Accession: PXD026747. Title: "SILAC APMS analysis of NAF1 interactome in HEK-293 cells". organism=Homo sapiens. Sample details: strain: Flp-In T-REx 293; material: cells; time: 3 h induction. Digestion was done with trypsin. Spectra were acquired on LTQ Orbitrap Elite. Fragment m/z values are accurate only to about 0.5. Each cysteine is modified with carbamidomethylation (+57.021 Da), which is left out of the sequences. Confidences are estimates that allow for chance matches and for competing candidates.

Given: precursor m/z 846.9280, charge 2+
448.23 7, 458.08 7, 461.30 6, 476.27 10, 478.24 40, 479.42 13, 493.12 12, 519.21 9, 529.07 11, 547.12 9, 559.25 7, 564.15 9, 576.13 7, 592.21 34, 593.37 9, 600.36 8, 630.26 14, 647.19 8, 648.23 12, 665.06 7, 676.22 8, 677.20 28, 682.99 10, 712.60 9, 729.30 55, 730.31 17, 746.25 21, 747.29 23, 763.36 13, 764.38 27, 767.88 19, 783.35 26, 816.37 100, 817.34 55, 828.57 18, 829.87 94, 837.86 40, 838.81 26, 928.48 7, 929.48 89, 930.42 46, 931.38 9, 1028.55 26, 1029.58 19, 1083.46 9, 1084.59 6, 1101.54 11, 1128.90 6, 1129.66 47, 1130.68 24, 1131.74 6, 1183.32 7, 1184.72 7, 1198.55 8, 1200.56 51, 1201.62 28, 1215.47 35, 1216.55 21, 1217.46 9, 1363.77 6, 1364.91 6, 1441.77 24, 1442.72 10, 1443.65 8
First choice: ASGNYATVISHNPETK[+4.0251], near certain
Elemental formula: C72H109[2H]4N21O26
Theoretical neutral mass: 1691.8417 Da
Bond coverage: 11 of 15
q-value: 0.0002
Organism: Homo sapiens
Measured neutral mass: 1691.841 Da
Ions assigned:
mz,ion
816.37,y7
929.48,y8
817.34,y7 M+1
729.30,y6
1200.56,y11
1129.66,y10
930.42,y8 M+1
837.86,precursor-H2O++
478.24,y4
1215.47,b12
592.21,y5
1201.62,y11 M+1
764.38,b8
1028.55,y9
1441.77,b14
1130.68,y10 M+1
747.29,b8-NH3
746.25,b8-H2O
1216.55,b12 M+1
767.88,y14++
1029.58,y9 M+1
730.31,y6 M+1
479.42,y4 M+1
493.12,b5
648.23,b7-NH3
1101.54,b11
476.27,b5-NH3
1442.72,b14 M+1
547.12,b6-NH3
564.15,b6
593.37,y5 M+1
1083.46,b11-H2O
647.19,b7-H2O
1198.55,b12-NH3
461.30,y4-NH3
1363.77,y12